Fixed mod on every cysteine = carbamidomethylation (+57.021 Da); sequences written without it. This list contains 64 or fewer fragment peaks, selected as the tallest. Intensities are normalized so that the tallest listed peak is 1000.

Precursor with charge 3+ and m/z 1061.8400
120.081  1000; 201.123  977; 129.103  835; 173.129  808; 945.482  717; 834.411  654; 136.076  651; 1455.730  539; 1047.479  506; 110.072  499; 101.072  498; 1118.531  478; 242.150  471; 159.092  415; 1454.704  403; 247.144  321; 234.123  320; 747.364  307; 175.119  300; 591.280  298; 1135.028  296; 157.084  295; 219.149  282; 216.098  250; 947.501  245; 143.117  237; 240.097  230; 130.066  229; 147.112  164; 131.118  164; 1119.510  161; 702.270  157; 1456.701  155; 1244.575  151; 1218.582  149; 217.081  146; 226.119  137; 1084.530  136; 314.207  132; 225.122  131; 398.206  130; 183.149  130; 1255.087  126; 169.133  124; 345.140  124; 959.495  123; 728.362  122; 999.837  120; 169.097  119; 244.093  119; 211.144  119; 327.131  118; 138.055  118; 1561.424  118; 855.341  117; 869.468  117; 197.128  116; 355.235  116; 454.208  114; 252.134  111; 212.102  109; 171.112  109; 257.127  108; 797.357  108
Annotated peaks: 175.12 [y1], 591.28 [y6], 747.36 [y8], 834.41 [y9], 947.50 [y10], 1084.53 [y11], 1244.58 [y12], 1454.70 [y14], 1135.03 [y21++], 201.12 [b2], 314.21 [b3], 1255.09 [y23-NH3++], 173.13 [a2], 216.10 [GSA internal], 327.13 [QSE-H2O internal], 345.14 [QSE internal], 355.24 [LLQ internal], 702.27 [PSWTDD internal], 101.07 [immonium Q], 110.07 [immonium H], 159.09 [immonium W]
Possible sequences:
  SLLQSEQ(deam)QPSWTDDLPLCHLSGVGSASNR (prob. 0.30)
  SLLQ(deam)SEQQPSWTDDLPLCHLSGVGSASNR (prob. 0.25)
  SLLQSEQQ(deam)PSWTDDLPLCHLSGVGSASNR (prob. 0.25)
  SLLQSEQQPSWTDDLPLCHLSGVGSASNR as its M+1 isotope (prob. 0.10)
Protein match: TGF-beta-activated kinase 1 and MAP3K7-binding protein 1 (TAB1, Q15750); Observed mass: 3182.498 Da

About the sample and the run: Sampled organism(s): Homo sapiens. Sample details: material: peripheral blood mononuclear cells; treatment: inflammatory stimulation; extract: cytoplasmic protein fraction; method: Q Exactive, shotgun LC-MS/MS. The enzyme used for digestion was trypsin. The technique used to fragment the peptides was HCD.